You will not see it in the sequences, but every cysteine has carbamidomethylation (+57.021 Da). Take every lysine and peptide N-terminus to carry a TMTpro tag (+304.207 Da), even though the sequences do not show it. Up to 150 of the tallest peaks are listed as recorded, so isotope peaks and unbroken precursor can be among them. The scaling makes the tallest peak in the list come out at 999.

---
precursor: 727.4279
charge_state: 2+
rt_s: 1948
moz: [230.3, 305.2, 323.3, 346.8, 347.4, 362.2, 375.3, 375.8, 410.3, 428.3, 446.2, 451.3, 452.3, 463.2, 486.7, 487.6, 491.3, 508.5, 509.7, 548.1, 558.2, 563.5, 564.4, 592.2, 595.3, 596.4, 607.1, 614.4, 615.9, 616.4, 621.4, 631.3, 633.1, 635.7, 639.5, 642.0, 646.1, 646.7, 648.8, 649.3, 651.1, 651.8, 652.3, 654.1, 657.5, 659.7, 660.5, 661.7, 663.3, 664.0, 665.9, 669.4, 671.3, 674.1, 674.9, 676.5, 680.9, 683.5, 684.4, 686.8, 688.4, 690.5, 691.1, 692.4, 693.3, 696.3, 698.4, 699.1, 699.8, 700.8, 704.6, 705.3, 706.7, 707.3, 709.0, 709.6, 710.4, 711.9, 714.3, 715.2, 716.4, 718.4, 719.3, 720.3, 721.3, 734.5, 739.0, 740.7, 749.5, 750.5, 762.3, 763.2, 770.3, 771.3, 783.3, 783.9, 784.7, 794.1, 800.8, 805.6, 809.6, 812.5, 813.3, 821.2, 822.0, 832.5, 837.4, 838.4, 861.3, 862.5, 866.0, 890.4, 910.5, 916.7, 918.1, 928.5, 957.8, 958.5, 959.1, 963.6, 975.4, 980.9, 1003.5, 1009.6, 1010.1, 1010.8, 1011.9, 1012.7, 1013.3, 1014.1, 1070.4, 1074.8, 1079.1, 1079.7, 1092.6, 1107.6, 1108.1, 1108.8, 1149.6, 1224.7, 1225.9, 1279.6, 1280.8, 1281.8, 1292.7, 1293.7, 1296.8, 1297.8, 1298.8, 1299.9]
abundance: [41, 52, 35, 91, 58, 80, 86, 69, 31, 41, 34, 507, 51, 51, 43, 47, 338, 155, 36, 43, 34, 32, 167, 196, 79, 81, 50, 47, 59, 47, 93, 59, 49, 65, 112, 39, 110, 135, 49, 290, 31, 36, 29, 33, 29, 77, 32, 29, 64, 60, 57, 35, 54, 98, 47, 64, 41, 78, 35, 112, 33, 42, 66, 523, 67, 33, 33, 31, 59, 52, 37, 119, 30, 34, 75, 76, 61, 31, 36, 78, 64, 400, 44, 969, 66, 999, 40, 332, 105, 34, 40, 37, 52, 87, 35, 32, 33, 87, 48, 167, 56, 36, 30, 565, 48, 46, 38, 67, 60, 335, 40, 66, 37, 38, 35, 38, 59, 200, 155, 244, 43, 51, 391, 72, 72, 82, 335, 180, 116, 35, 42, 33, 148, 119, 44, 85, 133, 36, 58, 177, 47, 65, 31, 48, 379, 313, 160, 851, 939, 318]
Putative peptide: GETGAP(ox)GLK
How sure: 90%
Chemical formula: C51[13C]14H110N12[15N]4O20
Theoretical neutral mass: 1452.8433 Da
From protein: Collagen alpha-1(III) chain (Col3a1, P08121)
Location: 275-283
Species: Mus musculus
Order taken from the database: none
Peaks accounted for: b1 (362.2), y1 (451.3), y1 isotope (452.3), b2 (491.3), y2 (564.4), b3 (592.2), y3 (621.4), b4 (649.3), precursor-18^2 (718.4), b5 (720.3), b5 isotope (721.3), y4 (734.5), y5 (805.6), y6 (862.5), b7 (890.4), y7 (963.6), b8 (1003.5), y8 (1092.6)

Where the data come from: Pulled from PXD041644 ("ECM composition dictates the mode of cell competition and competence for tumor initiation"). Sample organism: Mus musculus. Sample conditions: material: dermis. The digestion used trypsin. Peptides were fragmented with CID and the spectra were recorded on Orbitrap Fusion Lumos. Fragment tolerance: 0.5 m/z.